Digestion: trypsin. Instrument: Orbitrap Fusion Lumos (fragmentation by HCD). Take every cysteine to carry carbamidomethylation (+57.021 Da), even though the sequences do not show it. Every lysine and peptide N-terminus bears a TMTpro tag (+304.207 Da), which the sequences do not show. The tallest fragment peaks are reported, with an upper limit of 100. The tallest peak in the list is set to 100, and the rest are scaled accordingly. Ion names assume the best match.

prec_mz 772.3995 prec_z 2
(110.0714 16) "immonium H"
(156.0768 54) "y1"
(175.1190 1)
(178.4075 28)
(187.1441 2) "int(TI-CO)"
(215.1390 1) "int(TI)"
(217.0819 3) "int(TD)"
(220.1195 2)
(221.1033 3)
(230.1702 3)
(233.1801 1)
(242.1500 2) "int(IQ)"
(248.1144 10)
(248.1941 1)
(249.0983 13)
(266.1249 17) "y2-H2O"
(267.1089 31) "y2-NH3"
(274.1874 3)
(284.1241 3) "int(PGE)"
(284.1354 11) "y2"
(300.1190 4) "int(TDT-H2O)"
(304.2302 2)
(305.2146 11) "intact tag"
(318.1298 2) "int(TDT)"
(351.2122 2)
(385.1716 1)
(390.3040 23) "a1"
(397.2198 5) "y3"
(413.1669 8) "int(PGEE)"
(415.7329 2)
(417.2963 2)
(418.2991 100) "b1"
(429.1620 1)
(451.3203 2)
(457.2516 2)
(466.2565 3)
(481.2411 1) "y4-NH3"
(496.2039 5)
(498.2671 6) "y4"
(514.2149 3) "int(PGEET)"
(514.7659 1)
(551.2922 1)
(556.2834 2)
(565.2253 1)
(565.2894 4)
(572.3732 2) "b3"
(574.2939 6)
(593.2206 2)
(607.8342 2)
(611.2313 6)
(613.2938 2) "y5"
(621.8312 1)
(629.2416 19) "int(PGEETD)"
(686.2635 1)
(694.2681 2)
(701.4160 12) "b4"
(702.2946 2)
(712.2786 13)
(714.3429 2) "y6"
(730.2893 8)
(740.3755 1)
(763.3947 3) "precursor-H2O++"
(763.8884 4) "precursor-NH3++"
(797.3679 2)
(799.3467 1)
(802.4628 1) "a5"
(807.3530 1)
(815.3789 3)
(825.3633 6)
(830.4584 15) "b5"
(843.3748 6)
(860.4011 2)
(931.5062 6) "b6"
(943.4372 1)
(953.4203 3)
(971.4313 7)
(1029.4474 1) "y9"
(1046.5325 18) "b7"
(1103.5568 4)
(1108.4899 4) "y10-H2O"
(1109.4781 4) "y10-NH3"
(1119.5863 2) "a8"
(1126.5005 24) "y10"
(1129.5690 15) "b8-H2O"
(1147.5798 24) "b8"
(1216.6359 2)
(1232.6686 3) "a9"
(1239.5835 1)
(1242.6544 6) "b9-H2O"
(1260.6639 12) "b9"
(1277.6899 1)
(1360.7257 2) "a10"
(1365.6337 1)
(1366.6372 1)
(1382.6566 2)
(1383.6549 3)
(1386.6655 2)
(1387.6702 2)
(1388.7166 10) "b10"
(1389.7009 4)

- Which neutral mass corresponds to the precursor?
  1542.784 Da, found by subtracting 1.00728 from the m/z and multiplying the difference by 2.

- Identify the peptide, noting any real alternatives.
  1) IPGEETDTIQH	99%

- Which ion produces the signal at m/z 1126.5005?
  The peak at m/z 1126.5005 comes from y10, that is, the last 10 residues (PGEETDTIQH), charge 1+.

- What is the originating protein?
  Carnitine O-palmitoyltransferase 1, liver isoform (CPT1A, P50416), residues 317 to 327.

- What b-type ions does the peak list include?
  b1, b3, b4, b5, b6, b7, b8, b9 and b10.

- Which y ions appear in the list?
  y1, y2, y3, y4, y5, y6, y9 and y10.